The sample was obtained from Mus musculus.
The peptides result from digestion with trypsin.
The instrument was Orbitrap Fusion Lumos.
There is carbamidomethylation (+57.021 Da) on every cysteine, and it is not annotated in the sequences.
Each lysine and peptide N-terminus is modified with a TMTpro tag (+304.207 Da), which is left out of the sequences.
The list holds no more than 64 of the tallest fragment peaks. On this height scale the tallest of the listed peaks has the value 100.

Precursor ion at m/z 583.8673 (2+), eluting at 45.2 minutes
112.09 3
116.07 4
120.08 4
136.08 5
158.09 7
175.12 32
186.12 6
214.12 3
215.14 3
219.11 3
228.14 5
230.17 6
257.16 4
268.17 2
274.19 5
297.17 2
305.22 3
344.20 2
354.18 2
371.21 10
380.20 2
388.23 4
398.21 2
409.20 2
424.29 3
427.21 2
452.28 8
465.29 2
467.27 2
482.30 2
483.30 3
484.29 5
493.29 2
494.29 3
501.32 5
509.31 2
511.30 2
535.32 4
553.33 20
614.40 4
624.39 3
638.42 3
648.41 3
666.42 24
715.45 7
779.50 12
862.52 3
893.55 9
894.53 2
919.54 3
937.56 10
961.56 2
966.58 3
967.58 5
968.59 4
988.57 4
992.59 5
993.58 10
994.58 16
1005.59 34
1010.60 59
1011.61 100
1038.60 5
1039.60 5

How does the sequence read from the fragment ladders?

A precursor at m/z 583.8673 with charge 2+ means a neutral mass of 1165.720 Da.

With water plus a proton (19.018) as the starting point, the y ladder from the C-terminus reads:
y1 175.12: +156.10 = R
y2 274.19: +99.07 = V
y3 388.23: +114.04 = N
y4 501.32: +113.09 = L/I
y5 614.40: +113.08 = L/I
y6 715.45: +101.05 = T
Difference between MH+ and the last y ion: 451.28 = F with the terminal +304.21

b series, N-terminal end first, starting from the mass of a proton (1.007):
b1 452.28: +451.27 = F with the terminal +304.21
b2 553.33: +101.05 = T
b3 666.42: +113.09 = L/I
b4 779.50: +113.08 = L/I
b5 893.55: +114.05 = N
Last b -> MH+ - H2O (whole peptide): 255.17 = a gap that fits R + V (order open)

The matched peptide is FTILNVR, calculated mass 1165.714 Da. The steps do not tell L from I, so the letters chosen there are not shown by the ladders.

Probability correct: 0.99
Fragment annotation:
| m/z | ion |
|---|---|
| 112.09 | imm. R-NH3 |
| 120.08 | imm. F |
| 158.09 | y1-NH3 |
| 175.12 | y1 |
| 257.16 | y2-NH3 |
| 274.19 | y2 |
| 305.22 | cleaved tag |
| 371.21 | y3-NH3 |
| 388.23 | y3 |
| 424.29 | a1 |
| 452.28 | b1 |
| 483.30 | y4-H2O |
| 484.29 | y4-NH3 |
| 501.32 | y4 |
| 535.32 | b2-H2O |
| 553.33 | b2 |
| 614.40 | y5 |
| 638.42 | a3 |
| 648.41 | b3-H2O |
| 666.42 | b3 |
| 715.45 | y6 |
| 779.50 | b4 |
| 893.55 | b5 |